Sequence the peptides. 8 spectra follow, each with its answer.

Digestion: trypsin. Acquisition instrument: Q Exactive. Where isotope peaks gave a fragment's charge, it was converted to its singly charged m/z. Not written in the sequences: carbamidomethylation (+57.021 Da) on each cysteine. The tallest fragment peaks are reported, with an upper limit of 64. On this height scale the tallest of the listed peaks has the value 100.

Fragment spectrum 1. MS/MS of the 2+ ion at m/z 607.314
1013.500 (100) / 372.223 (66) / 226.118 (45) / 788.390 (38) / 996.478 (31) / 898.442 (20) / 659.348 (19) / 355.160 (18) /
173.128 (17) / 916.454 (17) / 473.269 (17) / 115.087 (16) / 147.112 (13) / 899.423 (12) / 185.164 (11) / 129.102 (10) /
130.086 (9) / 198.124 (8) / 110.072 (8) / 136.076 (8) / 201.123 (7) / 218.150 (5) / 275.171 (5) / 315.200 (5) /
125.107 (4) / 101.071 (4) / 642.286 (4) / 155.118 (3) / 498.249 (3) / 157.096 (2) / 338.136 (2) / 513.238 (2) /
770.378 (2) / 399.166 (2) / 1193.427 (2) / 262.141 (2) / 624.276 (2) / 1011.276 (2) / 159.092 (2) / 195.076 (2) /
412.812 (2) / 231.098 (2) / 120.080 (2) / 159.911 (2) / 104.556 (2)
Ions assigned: y9 1013.500, y4 372.223, internal PQ 226.118, y7 788.390, b9 996.478, y8-H2O 898.442, y6 659.348, internal PQE 355.160, a2 173.128, y8 916.454, y5 473.269, y1 147.112, y8-NH3 899.423, y1-H2O 129.102, y1-NH3 130.086, internal PQ-CO 198.124, b2 201.123, y2 218.150, y3 275.171, imm Q 101.071, internal PQEWT 642.286, y9-H2O++ 498.249, y7-H2O 770.378, imm W 159.092
Putative peptide: LSPQEWTPGAK, 99%
Calculated monoisotopic mass: 1212.6139 Da | Explained intensity: 85%

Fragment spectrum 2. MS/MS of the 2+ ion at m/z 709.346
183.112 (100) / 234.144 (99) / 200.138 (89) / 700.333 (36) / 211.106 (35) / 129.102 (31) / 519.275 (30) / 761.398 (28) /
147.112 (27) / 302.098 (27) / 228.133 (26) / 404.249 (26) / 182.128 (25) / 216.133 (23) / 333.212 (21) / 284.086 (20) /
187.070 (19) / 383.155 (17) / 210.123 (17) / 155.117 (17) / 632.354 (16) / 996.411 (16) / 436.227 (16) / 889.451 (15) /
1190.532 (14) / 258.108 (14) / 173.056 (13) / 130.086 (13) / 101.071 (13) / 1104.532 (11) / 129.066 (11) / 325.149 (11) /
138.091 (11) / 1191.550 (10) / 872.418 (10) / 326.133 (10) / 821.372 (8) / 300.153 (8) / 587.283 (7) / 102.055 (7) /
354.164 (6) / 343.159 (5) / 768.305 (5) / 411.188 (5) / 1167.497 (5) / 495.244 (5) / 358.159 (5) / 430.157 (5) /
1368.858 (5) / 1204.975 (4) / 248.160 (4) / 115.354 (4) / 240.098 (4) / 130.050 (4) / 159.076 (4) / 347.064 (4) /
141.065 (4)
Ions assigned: y2 234.144, a2 200.138, parent-H2O++ 700.333, b2-NH3 211.106, y1-H2O 129.102, y5 519.275, y7 761.398, y1 147.112, internal DGE 302.098, b2 228.133, y4 404.249, y2-H2O 216.133, y3 333.212, internal DGE-H2O 284.086, internal GE 187.070, b4-NH3 383.155, b2-H2O 210.123, y6 632.354, b9-H2O 996.411, y8-H2O++ 436.227, y8 889.451, internal EQ 258.108, internal DG 173.056, y1-NH3 130.086, a1 101.071, b3-H2O 325.149, b3-NH3 326.133, internal IDA 300.153, imm E 102.055, b3 343.159, b7-H2O 768.305, b11-NH3 1167.497, internal EID 358.159, internal DGEQ 430.157, internal EQ-H2O 240.098, internal GE-CO 159.076
Putative peptide: QVDGEQEIDAVSK, 99%
Calculated monoisotopic mass: 1416.6733 Da | Explained intensity: 74%

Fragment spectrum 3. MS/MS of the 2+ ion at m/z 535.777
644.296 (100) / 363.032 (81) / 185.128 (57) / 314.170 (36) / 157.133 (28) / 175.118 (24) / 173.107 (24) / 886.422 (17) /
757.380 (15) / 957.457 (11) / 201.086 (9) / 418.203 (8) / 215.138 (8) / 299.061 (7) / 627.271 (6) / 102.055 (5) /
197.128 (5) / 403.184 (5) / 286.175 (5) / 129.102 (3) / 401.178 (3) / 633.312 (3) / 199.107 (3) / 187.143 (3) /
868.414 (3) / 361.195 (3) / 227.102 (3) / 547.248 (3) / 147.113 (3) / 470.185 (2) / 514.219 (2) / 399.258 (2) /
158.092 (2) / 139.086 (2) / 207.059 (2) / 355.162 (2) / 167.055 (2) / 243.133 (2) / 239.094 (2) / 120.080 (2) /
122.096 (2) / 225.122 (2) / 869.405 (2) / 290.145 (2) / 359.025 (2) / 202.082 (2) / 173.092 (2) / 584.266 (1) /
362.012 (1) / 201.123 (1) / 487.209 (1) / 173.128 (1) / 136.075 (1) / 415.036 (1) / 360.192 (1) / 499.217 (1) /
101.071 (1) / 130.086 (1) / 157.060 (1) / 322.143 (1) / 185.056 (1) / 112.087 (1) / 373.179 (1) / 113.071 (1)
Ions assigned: y5 644.296, b2 185.128, b3 314.170, a2 157.133, y1 175.118, y7 886.422, y6 757.380, y8 957.457, internal AE 201.086, y3 418.203, internal EI-CO 215.138, y5-NH3 627.271, imm E 102.055, a3 286.175, y3-NH3 401.178, internal PE-CO 199.107, y7-H2O 868.414, internal PE 227.102, y4 547.248, internal PEQD 470.185, y1-NH3 158.092, internal PEQ 355.162, internal EI 243.133, internal EI-H2O 225.122, y2 290.145, internal AE-CO 173.092, imm Q 101.071, imm R-NH3 112.087
Putative peptide: IAEIPEQDR, 99%
Calculated monoisotopic mass: 1069.5404 Da | Explained intensity: 67%

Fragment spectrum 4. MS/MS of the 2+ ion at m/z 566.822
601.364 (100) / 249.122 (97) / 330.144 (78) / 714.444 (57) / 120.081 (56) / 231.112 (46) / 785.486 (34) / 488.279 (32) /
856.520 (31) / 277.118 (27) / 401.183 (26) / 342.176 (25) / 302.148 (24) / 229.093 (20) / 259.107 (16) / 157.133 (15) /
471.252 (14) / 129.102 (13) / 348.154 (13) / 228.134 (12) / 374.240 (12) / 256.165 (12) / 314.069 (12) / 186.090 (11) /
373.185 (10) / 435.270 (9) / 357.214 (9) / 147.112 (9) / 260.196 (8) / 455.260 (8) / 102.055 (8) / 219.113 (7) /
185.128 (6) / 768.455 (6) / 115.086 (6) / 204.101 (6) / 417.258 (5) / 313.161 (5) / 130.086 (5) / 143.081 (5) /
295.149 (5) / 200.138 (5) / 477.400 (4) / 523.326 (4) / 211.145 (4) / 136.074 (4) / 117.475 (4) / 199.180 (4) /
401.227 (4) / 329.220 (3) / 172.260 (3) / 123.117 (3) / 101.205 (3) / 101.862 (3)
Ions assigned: y5 601.364, a2 249.122, b3-H2O 330.144, y6 714.444, imm F 120.081, y7 785.486, y4 488.279, y8 856.520, b2 277.118, b4-H2O 401.183, internal LNN 342.176, internal NN 229.093, b2-H2O 259.107, internal AI-CO 157.133, y4-NH3 471.252, y1-H2O 129.102, b3 348.154, internal LN 228.134, y3 374.240, internal AAI 256.165, y3-NH3 357.214, y1 147.112, y2 260.196, internal ILNN 455.260, a1 102.055, internal FA 219.113, internal AI 185.128, y7-NH3 768.455, internal AA-CO 115.086, y1-NH3 130.086, internal AA 143.081, internal LN-CO 200.138
Putative peptide: EFAAILNNLK, 99%
Calculated monoisotopic mass: 1131.6288 Da | Explained intensity: 82%

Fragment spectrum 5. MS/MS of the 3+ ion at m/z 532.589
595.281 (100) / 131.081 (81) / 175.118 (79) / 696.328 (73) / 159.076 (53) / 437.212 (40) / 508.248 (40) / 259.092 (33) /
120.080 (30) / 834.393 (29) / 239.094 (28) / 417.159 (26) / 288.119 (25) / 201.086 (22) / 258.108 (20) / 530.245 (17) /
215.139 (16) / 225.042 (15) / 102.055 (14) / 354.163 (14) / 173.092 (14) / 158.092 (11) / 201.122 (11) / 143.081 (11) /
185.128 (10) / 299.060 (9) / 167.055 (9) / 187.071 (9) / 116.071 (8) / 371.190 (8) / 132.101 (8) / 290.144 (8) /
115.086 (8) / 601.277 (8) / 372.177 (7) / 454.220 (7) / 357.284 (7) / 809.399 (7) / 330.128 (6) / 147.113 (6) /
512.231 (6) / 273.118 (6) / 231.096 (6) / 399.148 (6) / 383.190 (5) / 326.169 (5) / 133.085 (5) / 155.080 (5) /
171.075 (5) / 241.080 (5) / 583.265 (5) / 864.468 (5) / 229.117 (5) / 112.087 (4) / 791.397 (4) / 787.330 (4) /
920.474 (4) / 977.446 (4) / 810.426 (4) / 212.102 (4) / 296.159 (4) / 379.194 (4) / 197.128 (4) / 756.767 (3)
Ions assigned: y5 595.281, a2 131.081, y1 175.118, y6 696.328, b2 159.076, y3 437.212, y4 508.248, internal EE 259.092, imm F 120.080, b4 417.159, b3 288.119, internal AE 201.086, internal AAD 258.108, b5 530.245, internal LT 215.139, imm E 102.055, internal EEI-H2O 354.163, internal AE-CO 173.092, y1-NH3 158.092, internal DL-CO 201.122, internal AA 143.081, internal IA 185.128, internal AD 187.071, internal IAAD 371.190, y2 290.144, internal AA-CO 115.086, b6 601.277, internal EEI 372.177, internal AEE 330.128, b5-H2O 512.231, y2-NH3 273.118, internal EE-CO 231.096, b4-H2O 399.148, internal EE-H2O 241.080, b6-H2O 583.265, internal DL 229.117, imm R-NH3 112.087, y7-H2O 791.397, internal LT-H2O 197.128
Putative peptide: SAEEIAADLTSAFDR, 99%
Calculated monoisotopic mass: 1594.7475 Da | Explained intensity: 81%

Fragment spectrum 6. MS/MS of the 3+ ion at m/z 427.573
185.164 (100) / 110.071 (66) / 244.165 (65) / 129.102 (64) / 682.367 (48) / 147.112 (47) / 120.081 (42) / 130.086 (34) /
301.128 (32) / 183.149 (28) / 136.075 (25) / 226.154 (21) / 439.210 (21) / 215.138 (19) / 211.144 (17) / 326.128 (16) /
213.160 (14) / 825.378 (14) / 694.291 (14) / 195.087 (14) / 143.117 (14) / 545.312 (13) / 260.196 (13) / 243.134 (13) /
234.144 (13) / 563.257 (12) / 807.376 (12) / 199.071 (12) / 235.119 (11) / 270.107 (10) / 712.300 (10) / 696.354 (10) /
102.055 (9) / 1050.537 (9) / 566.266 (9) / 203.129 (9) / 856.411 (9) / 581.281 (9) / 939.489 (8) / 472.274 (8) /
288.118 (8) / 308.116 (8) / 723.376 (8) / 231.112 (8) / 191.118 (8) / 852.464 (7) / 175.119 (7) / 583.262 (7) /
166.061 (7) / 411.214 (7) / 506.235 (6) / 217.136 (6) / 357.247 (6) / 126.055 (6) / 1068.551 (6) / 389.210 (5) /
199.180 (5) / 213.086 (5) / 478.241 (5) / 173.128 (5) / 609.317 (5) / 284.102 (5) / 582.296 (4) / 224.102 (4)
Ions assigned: a2 185.164, imm H 110.071, y2 244.165, y1-H2O 129.102, y6 682.367, y1 147.112, y1-NH3 130.086, y2-H2O 226.154, internal HGML 439.210, internal HGM 326.128, b2 213.160, y5 545.312, internal ESA-H2O 270.107, imm E 102.055, y10-H2O 1050.537, internal ESA 288.118, y8 852.464, y3 357.247, y10 1068.551
Putative peptide: VIESAVHGMLPK, 99%
Calculated monoisotopic mass: 1279.6958 Da | Explained intensity: 53%

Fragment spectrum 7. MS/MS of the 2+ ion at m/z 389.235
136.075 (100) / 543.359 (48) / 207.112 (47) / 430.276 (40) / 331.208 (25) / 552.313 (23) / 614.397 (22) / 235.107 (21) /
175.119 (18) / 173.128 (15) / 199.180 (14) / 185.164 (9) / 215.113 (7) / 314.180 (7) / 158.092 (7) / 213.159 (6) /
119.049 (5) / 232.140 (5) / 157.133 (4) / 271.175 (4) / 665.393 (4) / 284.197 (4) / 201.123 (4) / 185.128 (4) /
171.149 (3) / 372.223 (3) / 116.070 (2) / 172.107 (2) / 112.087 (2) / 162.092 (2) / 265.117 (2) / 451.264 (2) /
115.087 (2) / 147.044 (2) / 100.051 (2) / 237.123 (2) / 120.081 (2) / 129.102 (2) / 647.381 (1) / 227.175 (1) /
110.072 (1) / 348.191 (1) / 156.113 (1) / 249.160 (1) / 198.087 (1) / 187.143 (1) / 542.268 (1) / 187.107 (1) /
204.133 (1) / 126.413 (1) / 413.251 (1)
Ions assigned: imm Y 136.075, y5 543.359, a2 207.112, y4 430.276, y3 331.208, y6 614.397, b2 235.107, y1 175.119, internal IV-CO 185.164, y2-NH3 215.113, y3-NH3 314.180, y1-NH3 158.092, internal IV 213.159, y2 232.140, internal AI-CO 157.133, internal AIV 284.197, internal AI 185.128, imm R-NH3 112.087, b3 348.191, y4-NH3 413.251
Putative peptide: YAIVVGR, 99%
Calculated monoisotopic mass: 776.4545 Da | Explained intensity: 78%

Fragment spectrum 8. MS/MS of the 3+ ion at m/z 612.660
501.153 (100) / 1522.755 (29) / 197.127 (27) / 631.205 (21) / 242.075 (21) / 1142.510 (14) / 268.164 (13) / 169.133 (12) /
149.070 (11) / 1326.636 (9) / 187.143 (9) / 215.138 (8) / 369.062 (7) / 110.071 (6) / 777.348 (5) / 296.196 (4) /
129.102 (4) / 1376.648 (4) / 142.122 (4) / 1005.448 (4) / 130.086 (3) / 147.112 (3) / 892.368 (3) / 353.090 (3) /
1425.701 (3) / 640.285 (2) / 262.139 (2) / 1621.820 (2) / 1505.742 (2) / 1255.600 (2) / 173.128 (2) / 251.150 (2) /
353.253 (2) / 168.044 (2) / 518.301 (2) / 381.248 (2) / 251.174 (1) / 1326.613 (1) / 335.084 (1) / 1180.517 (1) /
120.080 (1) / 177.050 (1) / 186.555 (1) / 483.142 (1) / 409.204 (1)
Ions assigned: y14 1522.755, b2-H2O 197.127, y10 1142.510, internal PVA 268.164, y12 1326.636, a2 187.143, b2 215.138, imm H 110.071, y7 777.348, b3-H2O 296.196, y1-H2O 129.102, y9 1005.448, y1-NH3 130.086, y1 147.112, y8 892.368, y13 1425.701, y6 640.285, y2 262.139, y15 1621.820, y14-NH3 1505.742, y11 1255.600, internal PVAIH 518.301, internal PVAI 381.248, imm F 120.080, y3 409.204
Putative peptide: ITVPVAIHLDHGSSFDK, 99%
Calculated monoisotopic mass: 1834.9577 Da | Explained intensity: 45%